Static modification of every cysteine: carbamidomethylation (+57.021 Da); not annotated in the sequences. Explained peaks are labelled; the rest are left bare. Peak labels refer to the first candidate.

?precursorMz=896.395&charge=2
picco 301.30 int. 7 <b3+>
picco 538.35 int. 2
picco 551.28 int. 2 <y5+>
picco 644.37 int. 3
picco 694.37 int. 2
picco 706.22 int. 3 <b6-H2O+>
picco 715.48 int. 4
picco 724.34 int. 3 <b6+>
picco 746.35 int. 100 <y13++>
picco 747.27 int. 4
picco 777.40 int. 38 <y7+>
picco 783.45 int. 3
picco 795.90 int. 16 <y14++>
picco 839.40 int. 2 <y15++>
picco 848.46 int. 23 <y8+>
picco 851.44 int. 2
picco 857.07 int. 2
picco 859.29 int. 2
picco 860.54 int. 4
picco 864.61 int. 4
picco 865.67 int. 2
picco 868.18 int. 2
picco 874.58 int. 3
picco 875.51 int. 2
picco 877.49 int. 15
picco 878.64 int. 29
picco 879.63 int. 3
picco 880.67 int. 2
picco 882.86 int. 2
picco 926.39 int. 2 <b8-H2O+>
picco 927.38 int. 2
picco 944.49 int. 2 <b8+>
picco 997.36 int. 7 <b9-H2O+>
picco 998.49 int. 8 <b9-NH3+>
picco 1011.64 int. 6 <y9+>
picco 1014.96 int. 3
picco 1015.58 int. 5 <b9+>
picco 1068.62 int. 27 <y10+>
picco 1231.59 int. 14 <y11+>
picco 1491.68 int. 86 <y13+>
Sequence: NSVPYYGYAPESSSDR (very strong, 99%)
Modifications: none | Theoretical neutral mass: 1790.7748 Da | Explained intensity: 78% | Backbone bonds with an ion: 9 of 15 | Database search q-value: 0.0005 | Protein match: BEM1-interacting protein 2 (BOI2, P39969) | Organism: Saccharomyces cerevisiae | Observed mass: 1790.775 Da | Stretches of unproven order: P4-Y5, P10-E11, S12-R16

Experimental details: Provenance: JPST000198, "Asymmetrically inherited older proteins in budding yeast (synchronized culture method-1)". Sample organism: Saccharomyces cerevisiae. Sample details: material: mother cells; treatment: alpha-factor synchronization; time: one cell cycle after G1 release; fraction: fraction 4. Protease: trypsin. Spectrometer: LTQ Orbitrap. Fragment m/z values are accurate only to about 0.5.